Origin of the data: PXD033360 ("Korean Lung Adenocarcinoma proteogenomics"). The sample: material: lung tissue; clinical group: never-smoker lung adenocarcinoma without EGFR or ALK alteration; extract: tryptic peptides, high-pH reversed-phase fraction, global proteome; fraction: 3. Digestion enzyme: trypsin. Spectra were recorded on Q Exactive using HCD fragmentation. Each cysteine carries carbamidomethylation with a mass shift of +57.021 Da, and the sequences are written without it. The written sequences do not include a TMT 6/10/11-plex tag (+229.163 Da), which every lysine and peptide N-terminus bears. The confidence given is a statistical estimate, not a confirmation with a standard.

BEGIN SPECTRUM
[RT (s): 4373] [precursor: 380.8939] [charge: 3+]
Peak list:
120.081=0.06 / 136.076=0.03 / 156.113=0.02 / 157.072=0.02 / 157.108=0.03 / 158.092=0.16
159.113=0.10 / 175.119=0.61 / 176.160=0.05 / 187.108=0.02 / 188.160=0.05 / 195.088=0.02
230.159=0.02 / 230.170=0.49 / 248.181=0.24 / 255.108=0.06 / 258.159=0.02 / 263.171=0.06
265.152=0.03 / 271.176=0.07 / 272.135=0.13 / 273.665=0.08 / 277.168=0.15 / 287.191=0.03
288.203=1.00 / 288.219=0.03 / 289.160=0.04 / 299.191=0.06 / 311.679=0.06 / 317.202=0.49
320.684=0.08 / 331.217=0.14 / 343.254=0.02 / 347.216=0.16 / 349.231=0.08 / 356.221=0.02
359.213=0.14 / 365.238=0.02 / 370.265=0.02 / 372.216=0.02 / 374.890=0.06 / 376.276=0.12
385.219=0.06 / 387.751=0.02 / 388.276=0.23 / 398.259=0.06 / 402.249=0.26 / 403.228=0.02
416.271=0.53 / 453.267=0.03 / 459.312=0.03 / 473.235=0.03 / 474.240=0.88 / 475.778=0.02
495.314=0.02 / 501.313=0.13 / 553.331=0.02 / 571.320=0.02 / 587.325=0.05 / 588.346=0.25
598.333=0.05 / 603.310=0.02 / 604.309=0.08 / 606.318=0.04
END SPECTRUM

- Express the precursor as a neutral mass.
  In daltons, 1139.660, from (m/z − 1.00728) × 3.

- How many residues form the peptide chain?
  8 residues in total.

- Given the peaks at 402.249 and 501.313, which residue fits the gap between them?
  Peak-to-peak difference 99.064; matches valine (V), residue mass 99.068.

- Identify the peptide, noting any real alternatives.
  {"SVHSVINR": "99%"}

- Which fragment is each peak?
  [(175.119, "y1"), (289.160, "y2"), (402.249, "y3"), (501.313, "y4"), (588.346, "y5"), (317.202, "b1"), (416.271, "b2"), (553.331, "b3"), (277.168, "b3++"), (320.684, "b4++"), (157.108, "y1-H2O"), (158.092, "y1-NH3"), (272.135, "y2-NH3"), (385.219, "y3-NH3"), (571.320, "y5-NH3"), (398.259, "b2-H2O"), (311.679, "b4-H2O++"), (388.276, "a2"), (374.890, "precursor-H2O+++"), (159.113, "int SV-CO"), (187.108, "int SV"), (230.170, "whole tag")]

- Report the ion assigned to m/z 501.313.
  Identity of m/z 501.313: y4 - the last 4 residues (VINR), charge 1+.